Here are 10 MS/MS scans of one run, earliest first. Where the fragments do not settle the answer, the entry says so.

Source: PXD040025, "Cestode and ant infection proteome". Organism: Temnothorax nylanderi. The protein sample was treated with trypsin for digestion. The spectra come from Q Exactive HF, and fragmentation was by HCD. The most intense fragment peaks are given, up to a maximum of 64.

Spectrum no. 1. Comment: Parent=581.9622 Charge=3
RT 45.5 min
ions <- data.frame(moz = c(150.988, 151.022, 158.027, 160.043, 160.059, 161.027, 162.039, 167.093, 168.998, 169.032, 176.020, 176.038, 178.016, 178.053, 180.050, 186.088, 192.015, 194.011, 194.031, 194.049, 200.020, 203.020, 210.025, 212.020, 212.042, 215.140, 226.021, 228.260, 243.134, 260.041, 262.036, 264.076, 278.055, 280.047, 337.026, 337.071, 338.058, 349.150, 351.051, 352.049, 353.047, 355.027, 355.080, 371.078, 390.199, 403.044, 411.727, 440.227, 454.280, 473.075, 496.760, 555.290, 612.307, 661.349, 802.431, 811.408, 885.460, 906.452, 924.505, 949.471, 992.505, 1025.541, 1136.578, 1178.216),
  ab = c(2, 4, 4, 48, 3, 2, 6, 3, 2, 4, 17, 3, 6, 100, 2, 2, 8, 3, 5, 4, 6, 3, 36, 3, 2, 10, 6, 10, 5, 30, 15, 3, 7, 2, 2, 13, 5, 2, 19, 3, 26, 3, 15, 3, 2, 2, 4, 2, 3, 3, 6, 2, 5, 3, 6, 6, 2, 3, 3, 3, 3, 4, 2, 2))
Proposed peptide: LEYGQQTIDNQH(+57.02)LK
ID confidence: 35%
Alternatives: other (prob. 65%)
Matched peaks: 215.140 a2, 243.134 b2, 454.280 y3, 811.408 y6, 924.505 y7, 1025.541 y8, 1136.578 y9-17

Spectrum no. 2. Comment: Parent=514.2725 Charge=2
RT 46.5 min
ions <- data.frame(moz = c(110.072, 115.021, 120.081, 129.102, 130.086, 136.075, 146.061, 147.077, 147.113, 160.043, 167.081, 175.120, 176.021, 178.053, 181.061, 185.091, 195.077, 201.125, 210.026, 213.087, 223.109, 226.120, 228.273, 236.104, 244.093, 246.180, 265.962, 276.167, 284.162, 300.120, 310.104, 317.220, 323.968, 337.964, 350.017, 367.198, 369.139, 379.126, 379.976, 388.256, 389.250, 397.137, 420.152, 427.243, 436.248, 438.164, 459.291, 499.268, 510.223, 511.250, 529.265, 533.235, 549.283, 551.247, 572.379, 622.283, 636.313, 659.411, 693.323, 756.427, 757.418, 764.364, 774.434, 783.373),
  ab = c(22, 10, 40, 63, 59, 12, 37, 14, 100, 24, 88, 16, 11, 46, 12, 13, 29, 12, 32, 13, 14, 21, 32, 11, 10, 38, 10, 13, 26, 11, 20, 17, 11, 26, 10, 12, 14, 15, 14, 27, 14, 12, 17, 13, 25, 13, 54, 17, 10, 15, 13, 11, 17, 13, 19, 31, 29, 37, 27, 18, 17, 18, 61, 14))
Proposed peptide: S(-18.01)SPDSIAAAVK
ID confidence: 45%
Alternatives: SS(-18.01)PDSIAAAVK (prob. 45%); other (prob. 10%)
Same sequence; the site is what is uncertain.
Matched peaks for the first candidate: 129.102 y1-18, 130.086 y1-17, 147.113 y1, 167.081 int SP-18, 185.091 int SP, 201.125 int SI, 213.087 int PD, 226.120 a3, 236.104 b3-18, 246.180 y2, 300.120 int SPD, 317.220 y3, 369.139 b4, 388.256 y4, 427.243 y9-18^2, 436.248 y9^2, 438.164 b5-18, 459.291 y5, 551.247 b6-18, 572.379 y6, 622.283 b7-18, 659.411 y7, 693.323 b8-18, 756.427 y8-18, 757.418 y8-17, 764.364 b9-18, 774.434 y8

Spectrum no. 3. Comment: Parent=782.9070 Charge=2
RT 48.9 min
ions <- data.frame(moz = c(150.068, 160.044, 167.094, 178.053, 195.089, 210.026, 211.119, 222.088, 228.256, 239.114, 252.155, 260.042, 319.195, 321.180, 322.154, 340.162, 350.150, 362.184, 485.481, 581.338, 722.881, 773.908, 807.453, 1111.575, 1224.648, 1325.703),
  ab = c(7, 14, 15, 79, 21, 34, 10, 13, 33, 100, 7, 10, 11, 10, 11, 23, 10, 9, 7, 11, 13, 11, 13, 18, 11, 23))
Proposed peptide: THTISSEVQYVTAK selected as M+1
ID confidence: 90%
Alternatives: nothing close
Matched peaks: 211.119 a2, 239.114 b2, 319.195 y3, 322.154 b3-18, 340.162 b3, 581.338 y5, 722.881 y13-18^2, 1111.575 y10, 1224.648 y11, 1325.703 y12

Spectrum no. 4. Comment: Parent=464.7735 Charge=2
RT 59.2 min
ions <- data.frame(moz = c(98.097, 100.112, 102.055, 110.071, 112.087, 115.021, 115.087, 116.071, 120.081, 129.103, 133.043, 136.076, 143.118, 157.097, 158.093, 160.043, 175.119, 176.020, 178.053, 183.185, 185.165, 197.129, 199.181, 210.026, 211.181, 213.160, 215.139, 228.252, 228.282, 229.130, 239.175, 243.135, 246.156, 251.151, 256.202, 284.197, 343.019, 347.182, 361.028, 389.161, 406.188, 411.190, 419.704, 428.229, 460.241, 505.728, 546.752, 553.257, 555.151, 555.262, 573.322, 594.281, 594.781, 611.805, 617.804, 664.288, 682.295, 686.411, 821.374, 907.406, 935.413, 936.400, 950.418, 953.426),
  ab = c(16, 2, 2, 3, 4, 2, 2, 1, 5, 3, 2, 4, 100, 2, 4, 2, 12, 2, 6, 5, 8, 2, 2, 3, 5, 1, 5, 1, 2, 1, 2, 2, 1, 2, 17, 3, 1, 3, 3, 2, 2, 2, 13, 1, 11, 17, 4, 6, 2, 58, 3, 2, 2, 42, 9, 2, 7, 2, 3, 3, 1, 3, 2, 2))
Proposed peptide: ELILPSEK
ID confidence: 25%
Alternatives: other (prob. 75%)
Matched peaks: 102.055 a1, 129.103 y1-18, 215.139 a2, 243.135 b2, 460.241 y4, 573.322 y5, 686.411 y6

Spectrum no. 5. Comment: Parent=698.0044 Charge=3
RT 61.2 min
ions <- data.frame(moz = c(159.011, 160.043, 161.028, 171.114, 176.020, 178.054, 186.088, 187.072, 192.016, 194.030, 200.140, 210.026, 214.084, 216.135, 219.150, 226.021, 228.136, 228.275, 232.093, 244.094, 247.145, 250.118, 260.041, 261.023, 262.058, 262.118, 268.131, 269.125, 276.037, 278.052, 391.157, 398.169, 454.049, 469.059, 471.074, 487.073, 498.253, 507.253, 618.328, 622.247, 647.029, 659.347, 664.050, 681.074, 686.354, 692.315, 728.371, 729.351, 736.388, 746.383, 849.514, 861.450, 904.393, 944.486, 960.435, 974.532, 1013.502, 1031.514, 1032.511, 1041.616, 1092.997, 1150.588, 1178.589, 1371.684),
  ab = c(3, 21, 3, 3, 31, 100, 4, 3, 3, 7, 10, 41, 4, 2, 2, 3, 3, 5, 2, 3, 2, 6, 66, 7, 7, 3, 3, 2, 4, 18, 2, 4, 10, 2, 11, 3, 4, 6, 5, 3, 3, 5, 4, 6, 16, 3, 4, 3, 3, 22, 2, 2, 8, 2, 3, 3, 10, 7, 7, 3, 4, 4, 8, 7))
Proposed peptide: (+57.02)-SSENFVPGNEIDKPC(+57.02)TIK
ID confidence: 40%
Alternatives: other (prob. 60%)
Matched peaks: 214.084 b2-18, 232.093 b2, 618.328 y5, 622.247 b5, 686.354 y12^2, 861.450 y7, 974.532 y8, 1371.684 y12

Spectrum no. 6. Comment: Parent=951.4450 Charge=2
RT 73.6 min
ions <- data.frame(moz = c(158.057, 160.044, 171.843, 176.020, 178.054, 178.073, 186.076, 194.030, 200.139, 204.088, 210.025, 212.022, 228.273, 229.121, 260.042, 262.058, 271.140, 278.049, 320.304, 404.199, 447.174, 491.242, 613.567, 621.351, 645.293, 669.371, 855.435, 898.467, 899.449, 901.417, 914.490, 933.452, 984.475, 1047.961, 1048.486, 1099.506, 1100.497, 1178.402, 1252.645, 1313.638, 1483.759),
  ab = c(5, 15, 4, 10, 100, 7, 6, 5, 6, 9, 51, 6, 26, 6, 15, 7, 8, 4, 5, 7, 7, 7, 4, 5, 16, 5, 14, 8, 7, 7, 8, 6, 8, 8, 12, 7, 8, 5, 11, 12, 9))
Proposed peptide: SDSGAGITIDEPLPGSNDR selected as M+1
ID confidence: 90%
Alternatives: nothing close
Matched peaks: 645.293 y6, 855.435 y8, 984.475 y9, 1099.506 y10, 1313.638 y12, 1483.759 y14

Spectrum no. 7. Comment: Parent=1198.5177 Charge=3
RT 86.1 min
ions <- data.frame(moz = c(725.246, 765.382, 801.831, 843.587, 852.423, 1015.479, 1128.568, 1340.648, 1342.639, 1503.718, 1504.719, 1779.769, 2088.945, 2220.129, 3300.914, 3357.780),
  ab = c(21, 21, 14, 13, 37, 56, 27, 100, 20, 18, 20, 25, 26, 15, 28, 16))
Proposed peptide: ETYSNM(+15.99)C(+57.02)ALC(+57.02)EKPNVC(+57.02)DYPDIYSGYEGALR selected as M+2
ID confidence: 55%
Alternatives: other (prob. 45%)
Matched peaks: 725.246 b6-17, 765.382 y7, 852.423 y8, 1015.479 y9, 1128.568 y10, 1340.648 y12, 1503.718 y13, 1504.719 y13 isotope, 2088.945 y18

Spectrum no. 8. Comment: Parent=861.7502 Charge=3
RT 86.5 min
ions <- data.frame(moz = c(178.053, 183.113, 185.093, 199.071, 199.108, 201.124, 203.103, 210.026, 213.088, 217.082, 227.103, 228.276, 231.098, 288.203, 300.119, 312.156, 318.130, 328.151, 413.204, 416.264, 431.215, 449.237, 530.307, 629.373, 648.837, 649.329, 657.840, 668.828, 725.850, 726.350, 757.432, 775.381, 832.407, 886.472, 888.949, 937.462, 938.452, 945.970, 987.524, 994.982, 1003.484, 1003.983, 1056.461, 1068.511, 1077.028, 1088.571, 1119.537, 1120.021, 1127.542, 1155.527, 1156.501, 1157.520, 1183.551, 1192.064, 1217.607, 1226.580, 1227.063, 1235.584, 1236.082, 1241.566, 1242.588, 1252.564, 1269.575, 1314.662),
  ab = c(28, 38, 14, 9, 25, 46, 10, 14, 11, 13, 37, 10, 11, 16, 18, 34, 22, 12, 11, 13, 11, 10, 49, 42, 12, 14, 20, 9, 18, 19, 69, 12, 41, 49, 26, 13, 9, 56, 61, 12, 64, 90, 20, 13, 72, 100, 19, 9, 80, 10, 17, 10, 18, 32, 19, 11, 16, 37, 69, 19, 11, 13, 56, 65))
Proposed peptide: no reliable match

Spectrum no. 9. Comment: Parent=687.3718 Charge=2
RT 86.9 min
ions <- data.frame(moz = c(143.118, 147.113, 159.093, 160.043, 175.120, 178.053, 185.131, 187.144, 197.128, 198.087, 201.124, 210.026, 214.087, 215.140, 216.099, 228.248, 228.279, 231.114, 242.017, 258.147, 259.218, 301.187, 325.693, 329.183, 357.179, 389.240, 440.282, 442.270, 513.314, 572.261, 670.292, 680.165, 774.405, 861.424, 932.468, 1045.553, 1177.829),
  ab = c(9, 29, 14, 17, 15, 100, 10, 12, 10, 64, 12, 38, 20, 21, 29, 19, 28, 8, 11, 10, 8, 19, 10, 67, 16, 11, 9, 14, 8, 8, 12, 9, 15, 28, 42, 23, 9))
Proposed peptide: (+43.01)-TALIASGDVNIEK
ID confidence: 90%
Alternatives: nothing close
Matched peaks: 147.113 y1, 185.131 int AL, 198.087 b2-18, 216.099 b2, 258.147 y2-18, 301.187 a3, 329.183 b3, 357.179 int NIE, 389.240 y3, 442.270 b4, 774.405 y7, 861.424 y8, 932.468 y9, 1045.553 y10

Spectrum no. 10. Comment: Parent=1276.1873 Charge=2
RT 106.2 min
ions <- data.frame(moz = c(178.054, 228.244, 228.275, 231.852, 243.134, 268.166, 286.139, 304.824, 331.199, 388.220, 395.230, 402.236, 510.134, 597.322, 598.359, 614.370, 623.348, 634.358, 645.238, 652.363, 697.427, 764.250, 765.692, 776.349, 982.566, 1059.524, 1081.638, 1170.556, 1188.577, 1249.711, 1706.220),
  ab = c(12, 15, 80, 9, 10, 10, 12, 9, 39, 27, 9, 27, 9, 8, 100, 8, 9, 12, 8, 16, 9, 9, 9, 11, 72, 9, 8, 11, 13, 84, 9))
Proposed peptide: ELLGIDTTTDELPAVPTSVPVAPSK selected as M+1
ID confidence: 90%
Alternatives: nothing close
Matched peaks: 243.134 b2, 268.166 int PAV, 286.139 int GID, 331.199 y3, 395.230 b4-18, 402.236 y4, 598.359 y6, 623.348 b6-18, 697.427 y7, 982.566 y10, 1059.524 b10, 1081.638 y11, 1170.556 b11-18, 1188.577 b11, 1249.711 y13